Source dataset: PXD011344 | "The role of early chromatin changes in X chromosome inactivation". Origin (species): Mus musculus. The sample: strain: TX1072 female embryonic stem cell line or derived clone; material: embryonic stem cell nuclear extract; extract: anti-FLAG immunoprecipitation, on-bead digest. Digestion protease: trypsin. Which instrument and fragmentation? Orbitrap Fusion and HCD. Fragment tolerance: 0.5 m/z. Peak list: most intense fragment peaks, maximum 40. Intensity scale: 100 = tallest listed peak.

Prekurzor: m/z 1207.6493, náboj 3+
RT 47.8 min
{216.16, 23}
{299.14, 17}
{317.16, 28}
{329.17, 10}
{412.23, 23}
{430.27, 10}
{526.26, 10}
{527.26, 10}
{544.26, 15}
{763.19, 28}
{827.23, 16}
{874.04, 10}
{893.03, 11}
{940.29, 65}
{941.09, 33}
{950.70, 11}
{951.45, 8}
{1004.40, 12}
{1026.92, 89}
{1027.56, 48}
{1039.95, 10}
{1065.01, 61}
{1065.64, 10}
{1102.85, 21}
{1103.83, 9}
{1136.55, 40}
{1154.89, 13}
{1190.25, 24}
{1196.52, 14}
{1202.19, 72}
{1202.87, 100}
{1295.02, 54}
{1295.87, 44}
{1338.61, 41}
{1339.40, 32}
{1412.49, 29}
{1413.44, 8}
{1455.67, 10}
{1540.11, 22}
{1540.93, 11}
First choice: SQTLNPASFSPLATQAKPEKPSTLQRPQETVIR
Confidence: 0.90
Alternative assignments: nothing close
Molecular formula: C158H262N46O51
Monoisotopic mass: 3619.9322 Da
Precursor mass error: -1.7 ppm
Share of listed intensity explained: 47%
Bond coverage: 11 of 32
Taxon: Mus musculus
Precursor neutral mass: 3619.926 Da
Residues whose order the peaks leave open: S1-Q2, P6-A7, S8-F9, P11-A16, P18-E19, P21-R33
Assigned peaks: 763.19 y13^2, 827.23 y14^2, 940.29 y16^2, 1004.40 y17^2, 1295.02 y23^2, 1338.61 y24^2, 1455.67 y26^2, 1026.92 y28^3, 1065.01 y29^3, 216.16 b2, 317.16 b3, 430.27 b4, 544.26 b5, 299.14 b3-H2O, 412.23 b4-H2O, 526.26 b5-H2O, 527.26 b5-NH3, 1039.95 y18^2 or b20-H2O^2